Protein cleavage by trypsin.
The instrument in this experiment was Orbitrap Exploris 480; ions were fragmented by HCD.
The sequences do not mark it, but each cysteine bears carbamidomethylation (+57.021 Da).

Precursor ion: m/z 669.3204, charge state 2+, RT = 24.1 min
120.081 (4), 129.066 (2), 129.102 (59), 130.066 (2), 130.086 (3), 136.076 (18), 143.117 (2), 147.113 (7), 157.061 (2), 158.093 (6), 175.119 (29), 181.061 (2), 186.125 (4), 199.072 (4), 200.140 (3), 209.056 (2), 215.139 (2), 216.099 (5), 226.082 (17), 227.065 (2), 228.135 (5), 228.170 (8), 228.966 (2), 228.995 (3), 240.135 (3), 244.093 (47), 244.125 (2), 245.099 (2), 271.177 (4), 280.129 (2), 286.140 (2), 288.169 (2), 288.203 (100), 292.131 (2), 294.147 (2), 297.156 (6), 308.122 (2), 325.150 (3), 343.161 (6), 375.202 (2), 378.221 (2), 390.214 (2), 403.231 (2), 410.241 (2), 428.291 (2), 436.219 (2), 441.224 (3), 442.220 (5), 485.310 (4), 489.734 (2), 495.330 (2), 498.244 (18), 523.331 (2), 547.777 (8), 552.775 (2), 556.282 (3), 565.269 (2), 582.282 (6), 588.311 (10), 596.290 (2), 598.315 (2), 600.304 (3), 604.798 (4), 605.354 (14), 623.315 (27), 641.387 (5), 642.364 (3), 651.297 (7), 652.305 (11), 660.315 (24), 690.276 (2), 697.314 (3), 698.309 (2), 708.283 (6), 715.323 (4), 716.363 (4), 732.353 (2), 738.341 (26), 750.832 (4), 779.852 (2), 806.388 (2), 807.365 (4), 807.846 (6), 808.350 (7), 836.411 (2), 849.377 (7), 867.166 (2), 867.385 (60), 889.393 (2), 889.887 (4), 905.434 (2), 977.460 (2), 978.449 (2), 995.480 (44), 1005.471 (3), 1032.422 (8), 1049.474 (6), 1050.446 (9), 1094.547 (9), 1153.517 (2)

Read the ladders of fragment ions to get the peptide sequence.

The precursor ion (m/z 669.3204, charge 2+) has a neutral mass of 1336.626 Da.

The y ladder begins at 19.018 (water plus a proton) and is read from the C-terminus:
y1 175.119: +156.101 = R
y2 288.203: +113.084 = L/I
y3 403.231: +115.028 = D
y5 623.315: +220.084 = possibly G + Y
y6 738.341: +115.026 = possibly D
y7 867.385: +129.044 = E
y8 995.480: +128.095 = K
y9 1094.547: +99.067 = V
Last y -> MH+ (whole peptide): 243.09 = possibly D + Q, or E + N, or G + W

b series | from N-terminus | start H+ (1.007):
b2 244.093: +243.086 = possibly D + Q, or E + N, or G + W
b3 343.161: +99.068 = V
b5 600.304: +257.143 = possibly E + K, or R + T
b6 715.323: +115.019 = possibly D
b? 1050.446: +335.123 = a gap (residues unknown)
MH+ less water exceeds the last b ion by 269.18, corresponding to possibly L/I + R

So far the sequence reads [gap 243.086]VKE[gap 115.019][gap 220.084]DLR, with masses in place of the unread parts. L stands for leucine or isoleucine, which have the same mass.

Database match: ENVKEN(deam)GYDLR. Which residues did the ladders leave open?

Gap 243.086 -> EN (243.086)
Gap 115.019 -> N(deam) (115.027)
Gap 220.084 -> GY (220.085)
Total: 1336.626 Da calculated, 1336.626 Da from the precursor.

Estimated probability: 0.99
Peak assignments: 288.203 [y2]; 867.385 [y7]; 244.093 [b2]; 995.480 [y8]; 175.119 [y1]; 623.315 [y5]; 738.341 [y6]; 660.315 [precursor-H2O^2+]; 498.244 [y8^2+]; 136.076 [immonium Y]; 226.082 [b2-H2O]; 1050.446 [b9]; 1094.547 [y9]; 228.170 [int(VK)]; 1032.422 [b9-H2O]; 547.777 [y9^2+]; 849.377 [y7-H2O]; 158.093 [y1-NH3]; 343.161 [b3]; 216.099 [a2]; 271.177 [y2-NH3]; 604.798 [y10^2+]; 715.323 [b6]; 697.314 [b6-H2O]; 600.304 [b5]; 325.150 [b3-H2O]; 977.460 [y8-H2O]; 403.231 [y3]; 489.734 [y8-NH3^2+]; 978.449 [y8-NH3]; 596.290 [y10-NH3^2+]; 227.065 [b2-NH3]